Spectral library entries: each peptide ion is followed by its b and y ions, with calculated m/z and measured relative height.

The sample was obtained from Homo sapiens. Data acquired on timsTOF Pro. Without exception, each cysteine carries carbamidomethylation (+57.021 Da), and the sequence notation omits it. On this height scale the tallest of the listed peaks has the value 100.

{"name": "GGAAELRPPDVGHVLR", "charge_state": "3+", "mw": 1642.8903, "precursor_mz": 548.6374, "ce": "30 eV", "mz_array": [729.912,257.124,262.669,446.754,765.431,524.330,694.394,340.714,680.420,495.280,989.553,892.500,964.485,629.873,655.352,387.271,581.352,795.447,1120.575], "intensity_array": [100,55,54,54,52,52,49,48,42,37,35,33,33,32,28,24,21,4,4], "label": ["y(13)++","b(4)+","y(4)++","y(8)++","y(14)++","y(4)+","y(12)++","y(6)++","y(6)+","y(9)++","y(9)+","y(8)+","b(10)+","y(11)++","b(7)+","y(3)+","y(5)+","y(7)+","b(12)+"]}

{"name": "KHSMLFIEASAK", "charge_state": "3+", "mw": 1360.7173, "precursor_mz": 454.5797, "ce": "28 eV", "mz_array": [266.161,376.219,484.234,505.262,505.273,744.386,353.193,618.346,765.414,597.318], "intensity_array": [100,92,73,70,57,57,56,55,50,46], "label": ["b(2)+","y(4)+","b(4)+","y(5)+","y(9)++","b(6)+","b(3)+","y(6)+","y(7)+","b(5)+"]}

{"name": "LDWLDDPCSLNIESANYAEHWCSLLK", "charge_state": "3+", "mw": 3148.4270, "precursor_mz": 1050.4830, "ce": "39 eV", "mz_array": [758.336,415.198,1196.557,1068.015,460.313,1148.030,1311.584,854.393,643.309,910.935,528.282,620.344,1368.126,1215.535,1254.070,1420.668,1102.451,1461.165,967.957], "intensity_array": [100,98,83,74,72,70,56,52,49,44,41,40,39,36,34,33,32,31,12], "label": ["b(6)+","b(3)+","y(20)++","y(18)++","y(4)+","y(19)++","y(22)++","y(14)++","b(5)+","y(15)++","b(4)+","y(5)+","y(23)++","b(10)+","y(21)++","y(11)+","b(9)+","y(24)++","y(16)++"]}

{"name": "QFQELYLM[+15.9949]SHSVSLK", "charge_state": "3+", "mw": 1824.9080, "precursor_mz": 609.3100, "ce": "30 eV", "mz_array": [670.388,647.347,1069.502,904.456,809.383,757.420,922.467,840.409], "intensity_array": [100,53,53,52,42,33,32,19], "label": ["y(6)+","y(11)++","b(8)+","y(8)+","b(6)+","y(7)+","b(7)+","b(14)++"]}

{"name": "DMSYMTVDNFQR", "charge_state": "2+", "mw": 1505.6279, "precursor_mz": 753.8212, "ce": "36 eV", "mz_array": [679.316,879.432,497.170,628.211,334.107,247.075,564.289,1173.536,778.384,1010.472,1260.568], "intensity_array": [100,88,79,78,73,69,59,43,32,31,6], "label": ["y(5)+","y(7)+","b(4)+","b(5)+","b(3)+","b(2)+","y(4)+","y(9)+","y(6)+","y(8)+","y(10)+"]}

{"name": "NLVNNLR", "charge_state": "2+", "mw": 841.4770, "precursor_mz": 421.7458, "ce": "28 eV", "mz_array": [615.357,516.289,728.441,441.246,402.246,288.203,327.203], "intensity_array": [100,66,34,31,27,25,10], "label": ["y(5)+","y(4)+","y(6)+","b(4)+","y(3)+","y(2)+","b(3)+"]}

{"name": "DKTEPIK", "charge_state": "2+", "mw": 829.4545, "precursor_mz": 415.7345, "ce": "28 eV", "mz_array": [486.292,587.340,357.250,684.356,571.272,260.197,474.219], "intensity_array": [100,93,82,76,74,73,62], "label": ["y(4)+","y(5)+","y(3)+","b(6)+","b(5)+","y(2)+","b(4)+"]}